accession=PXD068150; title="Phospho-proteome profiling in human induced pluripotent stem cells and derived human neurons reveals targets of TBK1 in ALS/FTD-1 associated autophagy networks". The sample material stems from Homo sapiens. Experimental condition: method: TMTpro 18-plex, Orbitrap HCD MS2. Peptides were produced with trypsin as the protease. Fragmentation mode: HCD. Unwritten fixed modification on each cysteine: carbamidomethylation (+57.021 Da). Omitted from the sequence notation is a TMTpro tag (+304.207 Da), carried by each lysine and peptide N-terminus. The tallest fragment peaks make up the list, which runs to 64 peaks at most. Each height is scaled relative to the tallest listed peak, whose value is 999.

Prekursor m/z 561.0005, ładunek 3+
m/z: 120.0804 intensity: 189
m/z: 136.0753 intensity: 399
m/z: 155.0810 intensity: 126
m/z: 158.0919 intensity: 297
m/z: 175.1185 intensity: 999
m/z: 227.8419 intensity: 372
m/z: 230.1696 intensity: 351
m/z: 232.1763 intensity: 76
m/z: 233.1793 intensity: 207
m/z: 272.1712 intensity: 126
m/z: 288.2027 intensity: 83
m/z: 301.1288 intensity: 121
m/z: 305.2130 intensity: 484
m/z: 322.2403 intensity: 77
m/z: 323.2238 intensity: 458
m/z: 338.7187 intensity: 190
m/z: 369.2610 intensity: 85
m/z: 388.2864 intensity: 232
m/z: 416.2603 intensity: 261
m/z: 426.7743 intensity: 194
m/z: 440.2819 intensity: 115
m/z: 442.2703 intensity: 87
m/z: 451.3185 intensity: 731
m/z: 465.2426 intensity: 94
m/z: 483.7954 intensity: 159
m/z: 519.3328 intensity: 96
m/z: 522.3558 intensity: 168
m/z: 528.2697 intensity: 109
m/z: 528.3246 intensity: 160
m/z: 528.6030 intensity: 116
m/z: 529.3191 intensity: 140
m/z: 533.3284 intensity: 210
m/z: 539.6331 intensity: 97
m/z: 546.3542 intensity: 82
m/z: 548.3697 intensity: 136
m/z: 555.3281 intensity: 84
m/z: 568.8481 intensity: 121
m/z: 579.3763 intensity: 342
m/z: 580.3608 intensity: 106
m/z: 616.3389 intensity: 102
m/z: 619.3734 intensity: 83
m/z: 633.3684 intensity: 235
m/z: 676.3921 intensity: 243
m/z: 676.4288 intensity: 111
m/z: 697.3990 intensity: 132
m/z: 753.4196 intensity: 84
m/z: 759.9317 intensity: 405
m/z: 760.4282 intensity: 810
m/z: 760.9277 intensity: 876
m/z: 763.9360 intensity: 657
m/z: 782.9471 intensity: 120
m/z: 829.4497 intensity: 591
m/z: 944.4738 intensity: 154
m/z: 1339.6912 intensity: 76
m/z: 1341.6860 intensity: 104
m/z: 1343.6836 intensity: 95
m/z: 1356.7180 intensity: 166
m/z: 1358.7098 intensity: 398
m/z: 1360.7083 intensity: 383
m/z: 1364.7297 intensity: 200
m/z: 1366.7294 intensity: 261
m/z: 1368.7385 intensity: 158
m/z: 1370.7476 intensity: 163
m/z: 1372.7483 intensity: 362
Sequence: KDNVAEQLR [confident, 99%]
Modified residues: only the fixed ones | Theoretical neutral mass: 1679.9816 Da | Intensity explained: 27% | Backbone bonds with an ion: 8 of 8 | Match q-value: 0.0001 | Protein: Prostaglandin reductase 2 (PTGR2, Q8N8N7) | Protein positions: 210-218 | Organism: Homo sapiens | Measured neutral mass: 1679.980 Da | Order not fixed by the main ion series: none
Peak annotations:
175.12 → y1 +R
288.20 → y2 +L
416.26 → y3 +Q
616.34 → y5 +AE
829.45 → y7 +NV
944.47 → y8 +D
369.26 → b1++ +K
426.77 → b2++ +D
483.80 → b3++ +N
533.33 → b4++ +V
568.85 → b5++ +A
633.37 → b6++ +E
697.40 → b7++ +Q
158.09 → y1-NH3
555.33 → prec-NH3+++
305.21 → whole tag